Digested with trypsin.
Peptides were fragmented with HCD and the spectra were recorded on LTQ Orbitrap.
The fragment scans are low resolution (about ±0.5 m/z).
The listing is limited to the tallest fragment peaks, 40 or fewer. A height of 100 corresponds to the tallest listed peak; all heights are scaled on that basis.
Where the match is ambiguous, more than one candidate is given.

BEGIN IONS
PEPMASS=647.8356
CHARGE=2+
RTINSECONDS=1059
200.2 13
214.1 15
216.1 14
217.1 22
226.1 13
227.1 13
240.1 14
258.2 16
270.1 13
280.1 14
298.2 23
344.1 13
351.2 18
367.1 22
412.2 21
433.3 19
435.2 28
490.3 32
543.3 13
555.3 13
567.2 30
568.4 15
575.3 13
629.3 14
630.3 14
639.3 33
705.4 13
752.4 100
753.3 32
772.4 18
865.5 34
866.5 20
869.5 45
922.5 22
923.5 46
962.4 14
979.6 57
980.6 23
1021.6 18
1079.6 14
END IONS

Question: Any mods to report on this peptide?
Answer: The answer is no.

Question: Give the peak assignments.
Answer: 351.2 is y3+ | 567.2 is y5+ | 752.4 is y7+ | 865.5 is y8+ | 433.3 is y8++ | 979.6 is y9+ | 490.3 is y9++ | 217.1 is b2+ | 543.3 is b5+ | 962.4 is y9-NH3+ | 298.2 is b3-H2O+ | 412.2 is b4-H2O+ | 568.4 is y5+ 13C | 753.3 is y7+ 13C | 866.5 is y8+ 13C | 980.6 is y9+ 13C

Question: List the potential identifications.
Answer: ESVNLGKSEGFK
Certainty: 0.99

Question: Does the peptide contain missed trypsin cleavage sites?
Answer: Count: 1. Location: after K7.

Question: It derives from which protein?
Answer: Proliferation marker protein Ki-67 (MKI67, P46013), residues 373 to 384.